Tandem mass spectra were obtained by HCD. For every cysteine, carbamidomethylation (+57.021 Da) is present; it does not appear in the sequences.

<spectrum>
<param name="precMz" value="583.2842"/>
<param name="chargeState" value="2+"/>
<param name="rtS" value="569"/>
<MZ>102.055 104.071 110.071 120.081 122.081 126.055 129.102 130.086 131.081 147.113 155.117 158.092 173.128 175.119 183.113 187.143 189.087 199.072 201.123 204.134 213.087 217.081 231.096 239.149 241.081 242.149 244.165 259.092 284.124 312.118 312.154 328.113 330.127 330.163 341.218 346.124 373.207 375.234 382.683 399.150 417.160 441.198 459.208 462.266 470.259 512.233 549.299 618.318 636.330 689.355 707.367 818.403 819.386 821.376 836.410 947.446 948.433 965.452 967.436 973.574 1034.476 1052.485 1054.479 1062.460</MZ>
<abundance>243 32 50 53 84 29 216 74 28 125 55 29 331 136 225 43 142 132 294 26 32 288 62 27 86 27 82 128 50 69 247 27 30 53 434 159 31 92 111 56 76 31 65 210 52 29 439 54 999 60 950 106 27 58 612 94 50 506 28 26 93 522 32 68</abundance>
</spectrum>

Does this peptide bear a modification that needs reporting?
Negative.

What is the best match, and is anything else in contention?
LSEEASSSSIR
Reliability: 90%

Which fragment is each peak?
102.055 is immonium E, 158.092 is y1-NH3, 173.128 is a2, 175.119 is y1, 183.113 is b2-H2O, 189.087 is internal SE-CO, 199.072 is internal SE-H2O, 201.123 is b2, 217.081 is internal SE, 231.096 is internal EE-CO, 241.081 is internal EE-H2O, 259.092 is internal EE, 312.118 is internal EEA-H2O, 312.154 is b3-H2O, 328.113 is internal SEE-H2O, 330.127 is internal EEA, 330.163 is b3, 346.124 is internal SEE, 375.234 is y3, 417.160 is internal SEEA, 441.198 is b4-H2O, 459.208 is b4, 462.266 is y4, 512.233 is b5-H2O, 549.299 is y5, 618.318 is y6-H2O, 636.330 is y6, 689.355 is y7-H2O, 707.367 is y7, 818.403 is y8-H2O, 819.386 is y8-NH3, 836.410 is y8, 947.446 is y9-H2O, 948.433 is y9-NH3, 965.452 is y9, 1034.476 is y10-H2O, 1052.485 is y10